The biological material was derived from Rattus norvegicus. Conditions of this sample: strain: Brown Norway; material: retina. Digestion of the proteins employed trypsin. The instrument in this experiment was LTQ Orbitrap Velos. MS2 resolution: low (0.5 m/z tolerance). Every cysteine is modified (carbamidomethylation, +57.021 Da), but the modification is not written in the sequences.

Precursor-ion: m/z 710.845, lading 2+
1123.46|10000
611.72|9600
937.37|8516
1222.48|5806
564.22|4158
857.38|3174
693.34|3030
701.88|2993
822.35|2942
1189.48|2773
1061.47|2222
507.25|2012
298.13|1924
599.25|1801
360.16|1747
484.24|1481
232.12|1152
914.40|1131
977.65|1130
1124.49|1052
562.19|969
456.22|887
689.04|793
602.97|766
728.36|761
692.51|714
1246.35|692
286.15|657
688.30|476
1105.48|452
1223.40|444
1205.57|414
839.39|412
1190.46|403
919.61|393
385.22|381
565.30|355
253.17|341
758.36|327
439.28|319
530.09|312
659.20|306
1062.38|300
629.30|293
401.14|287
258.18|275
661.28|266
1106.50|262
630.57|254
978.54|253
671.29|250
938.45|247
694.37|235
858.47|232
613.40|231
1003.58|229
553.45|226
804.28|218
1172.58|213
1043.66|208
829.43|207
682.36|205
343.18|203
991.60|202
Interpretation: VVVWDEEGFQGR
Conf.: 99%
Chemical formula: C64H93N17O20 | Monoisotopic mass: 1419.6783 Da | Intensity explained: 87% | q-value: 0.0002 | Source protein: Beta-crystallin A4 (Cryba4, P56374) | Protein positions: 14-25 | Taxon: Rattus norvegicus | Neutral mass: 1419.675 Da | Order not shown by the fragments: G11-R12
Ions assigned:
y2	232.12
y3	360.16
y4	507.25
y5	564.22
y6	693.34
y7	822.35
y8	937.37
y9	1123.46
y9 2+	562.19
y10	1222.48
y10 2+	611.72
y11 2+	661.28
b3	298.13
b4	484.24
b5	599.25
b6	728.36
b7	857.38
b8	914.40
b9	1061.47
b10	1189.48
y3-NH3	343.18
y7-H2O	804.28
y9-H2O	1105.48
y10-NH3	1205.57
b7-H2O	839.39
b10-NH3	1172.58
a4	456.22
a7	829.43
parent-H2O 2+	701.88
y5 M+1	565.30
y6 M+1	694.37
b7 M+1	858.47
y8 M+1	938.45
b9 M+1	1062.38
y9 M+1	1124.49
b10 M+1	1190.46
y10 M+1	1223.40